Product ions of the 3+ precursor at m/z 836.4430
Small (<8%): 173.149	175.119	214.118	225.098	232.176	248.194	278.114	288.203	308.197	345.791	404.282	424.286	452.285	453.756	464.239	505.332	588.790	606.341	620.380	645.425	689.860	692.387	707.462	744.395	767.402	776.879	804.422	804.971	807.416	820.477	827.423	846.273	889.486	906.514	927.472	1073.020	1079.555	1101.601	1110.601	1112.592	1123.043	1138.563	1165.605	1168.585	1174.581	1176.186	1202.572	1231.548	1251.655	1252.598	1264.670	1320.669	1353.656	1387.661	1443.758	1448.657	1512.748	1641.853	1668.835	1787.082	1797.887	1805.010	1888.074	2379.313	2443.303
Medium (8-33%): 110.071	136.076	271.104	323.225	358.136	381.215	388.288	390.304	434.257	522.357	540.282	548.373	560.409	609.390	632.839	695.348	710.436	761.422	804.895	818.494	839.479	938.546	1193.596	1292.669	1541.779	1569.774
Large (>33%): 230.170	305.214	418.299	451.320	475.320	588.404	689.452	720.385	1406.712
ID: [+304.2071]-NRADQW[+3.9949]NVNYVETSAK[+304.2071]
P(correct): 90%
Modifications: a TMTpro tag on the N-terminus, oxidation to kynurenine on W6 and a TMTpro tag on K16
Monoisotopic mass: 2506.3061 Da
Precursor mass error: +0.4 ppm
Backbone bonds with an ion: 12 of 15
Taxon: Mus musculus
Residues whose order the peaks leave open: N1-D4
Ions assigned: y1 = 451.32, y2 = 522.36, y3 = 609.39, y4 = 710.44, y5 = 839.48, y6 = 938.55, b4 = 761.42, b4++ = 381.22, b5 = 889.49, b6 = 1079.56, b6++ = 540.28, b7 = 1193.60, b8 = 1292.67, b9 = 1406.71, b10 = 1569.77, b11 = 1668.84, b12 = 1797.89, y2-NH3 = 505.33, b4-NH3 = 744.40, b7-NH3++ = 588.79, b9-NH3++ = 695.35, b10-NH3++ = 776.88, a7 = 1165.61, a8 = 1264.67, a10 = 1541.78, immonium Y = 136.08, intact tag = 305.21

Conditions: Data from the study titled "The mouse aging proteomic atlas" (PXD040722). Species sampled: Mus musculus. Conditions of this sample: strain: C57BL/6J; genotype: wild type; mixed in run: ages 6, 15, 24 and 30 months. Proteolysis was carried out with trypsin. Tandem mass spectra were obtained on Orbitrap Fusion Lumos.